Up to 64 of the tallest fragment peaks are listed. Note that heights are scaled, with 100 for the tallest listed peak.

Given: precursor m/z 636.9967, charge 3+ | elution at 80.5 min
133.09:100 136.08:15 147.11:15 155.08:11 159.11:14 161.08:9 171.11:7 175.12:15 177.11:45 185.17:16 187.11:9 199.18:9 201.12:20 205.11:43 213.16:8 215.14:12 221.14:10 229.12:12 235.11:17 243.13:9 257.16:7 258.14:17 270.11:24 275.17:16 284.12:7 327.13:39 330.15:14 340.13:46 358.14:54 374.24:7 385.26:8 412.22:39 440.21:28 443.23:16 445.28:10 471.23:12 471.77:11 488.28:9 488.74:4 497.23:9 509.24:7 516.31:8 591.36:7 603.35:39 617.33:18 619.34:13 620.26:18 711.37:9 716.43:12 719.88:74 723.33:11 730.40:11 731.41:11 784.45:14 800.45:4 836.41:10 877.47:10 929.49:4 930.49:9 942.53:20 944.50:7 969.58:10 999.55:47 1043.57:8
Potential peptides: {"C[Pyro-carbamidomethyl]TIIPGDGIGPEISAAVQK": "favoured, 70%"}
Observed mass: 1907.968 Da
Annotation:
  147.11 y1
  275.17 y2
  374.24 y3
  445.28 y4
  516.31 y5
  603.35 y6
  716.43 y7
  942.53 y9
  471.77 y9^2+
  999.55 y10
  719.88 y15^2+
  358.14 b3
  471.23 b4
  257.16 y2-H2O
  258.14 y2-NH3
  711.37 y15-NH3^2+
  340.13 b3-H2O
  330.15 a3
  443.23 a4
  270.11 int. PGD
  284.12 int. GPE
  327.13 int. PGDG
  440.21 int. PGDGI
  497.23 int. PGDGIG

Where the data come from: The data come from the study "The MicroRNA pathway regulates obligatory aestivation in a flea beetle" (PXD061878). Taxonomy: Psylliodes chrysocephalus. Recorded for this sample: material: whole body, adult females (pool of 4). Proteins were digested with trypsin. MS2 spectra: HCD, acquired on Q Exactive.